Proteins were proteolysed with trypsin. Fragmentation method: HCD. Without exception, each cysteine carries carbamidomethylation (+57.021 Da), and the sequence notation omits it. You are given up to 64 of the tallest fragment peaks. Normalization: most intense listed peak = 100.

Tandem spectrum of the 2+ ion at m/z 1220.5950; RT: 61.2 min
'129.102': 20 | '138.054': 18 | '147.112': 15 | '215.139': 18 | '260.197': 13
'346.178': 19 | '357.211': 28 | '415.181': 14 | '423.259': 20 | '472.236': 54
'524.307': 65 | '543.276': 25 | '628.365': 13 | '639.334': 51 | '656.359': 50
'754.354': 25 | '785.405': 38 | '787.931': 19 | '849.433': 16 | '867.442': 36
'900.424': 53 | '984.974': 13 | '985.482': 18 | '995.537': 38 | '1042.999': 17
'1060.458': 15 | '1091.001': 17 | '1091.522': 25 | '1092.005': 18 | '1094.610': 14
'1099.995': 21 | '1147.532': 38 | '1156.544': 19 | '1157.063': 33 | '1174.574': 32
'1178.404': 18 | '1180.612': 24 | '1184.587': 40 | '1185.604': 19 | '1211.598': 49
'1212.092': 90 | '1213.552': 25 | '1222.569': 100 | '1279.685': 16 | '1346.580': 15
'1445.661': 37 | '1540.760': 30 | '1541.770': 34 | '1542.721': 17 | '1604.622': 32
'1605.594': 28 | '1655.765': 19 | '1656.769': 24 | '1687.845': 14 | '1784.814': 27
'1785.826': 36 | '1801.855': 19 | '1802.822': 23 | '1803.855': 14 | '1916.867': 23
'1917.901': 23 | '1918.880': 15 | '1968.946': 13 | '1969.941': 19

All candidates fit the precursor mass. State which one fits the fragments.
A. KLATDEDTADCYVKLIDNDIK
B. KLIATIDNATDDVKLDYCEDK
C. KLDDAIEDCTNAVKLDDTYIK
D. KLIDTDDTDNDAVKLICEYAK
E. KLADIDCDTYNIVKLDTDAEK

Which one? C, KLDDAIEDCTNAVKLDDTYIK.

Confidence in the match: 0.99
Matched peaks: 129.102 = y1-H2O+; 147.112 = y1+; 260.197 = y2+; 357.211 = b3+; 415.181 = int LDDA; 423.259 = y3+; 472.236 = b4+; 524.307 = y4+; 543.276 = b5+; 628.365 = a6+; 639.334 = y5+; 656.359 = b6+; 754.354 = y6+; 785.405 = b7+; 849.433 = y7-H2O+; 867.442 = y7+; 900.424 = b8+; 984.974 = y17++; 985.482 = y17++ isotope; 995.537 = y8+; 1060.458 = b9+; 1091.001 = b19++; 1094.610 = y9+; 1099.995 = y19++; 1147.532 = b20++; 1156.544 = y20++; 1211.598 = precursor-H2O++; 1212.092 = precursor-NH3++; 1279.685 = y11+; 1346.580 = b12+; 1445.661 = b13+; 1540.760 = y13+; 1541.770 = y13+ isotope; 1655.765 = y14+; 1656.769 = y14+ isotope; 1784.814 = y15+; 1785.826 = y15+ isotope; 1801.855 = b16+; 1916.867 = b17+; 1968.946 = y17+; 1969.941 = y17+ isotope